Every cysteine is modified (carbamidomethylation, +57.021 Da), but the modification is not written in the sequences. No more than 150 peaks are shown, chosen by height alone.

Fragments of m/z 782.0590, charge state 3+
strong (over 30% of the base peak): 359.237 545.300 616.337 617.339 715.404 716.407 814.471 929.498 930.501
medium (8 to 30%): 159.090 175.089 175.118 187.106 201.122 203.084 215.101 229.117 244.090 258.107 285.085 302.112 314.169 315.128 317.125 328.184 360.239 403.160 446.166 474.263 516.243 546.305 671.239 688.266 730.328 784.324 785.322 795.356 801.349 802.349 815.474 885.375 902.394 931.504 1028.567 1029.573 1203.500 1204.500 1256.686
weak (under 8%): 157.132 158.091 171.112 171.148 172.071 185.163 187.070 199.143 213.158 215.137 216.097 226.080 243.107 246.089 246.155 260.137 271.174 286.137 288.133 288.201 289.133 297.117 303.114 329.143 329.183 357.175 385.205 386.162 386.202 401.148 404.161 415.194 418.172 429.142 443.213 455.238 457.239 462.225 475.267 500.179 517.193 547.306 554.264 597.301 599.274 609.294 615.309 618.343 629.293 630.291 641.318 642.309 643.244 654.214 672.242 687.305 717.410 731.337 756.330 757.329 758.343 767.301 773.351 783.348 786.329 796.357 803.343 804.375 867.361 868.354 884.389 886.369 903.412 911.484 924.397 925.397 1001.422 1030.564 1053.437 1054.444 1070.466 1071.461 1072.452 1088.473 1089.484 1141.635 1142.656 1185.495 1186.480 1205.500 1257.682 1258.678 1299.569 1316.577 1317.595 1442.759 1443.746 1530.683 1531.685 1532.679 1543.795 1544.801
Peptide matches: unknown
Precursor neutral mass: 2343.155 Da

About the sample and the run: Protein digestion was performed with trypsin. Instrument | Q Exactive.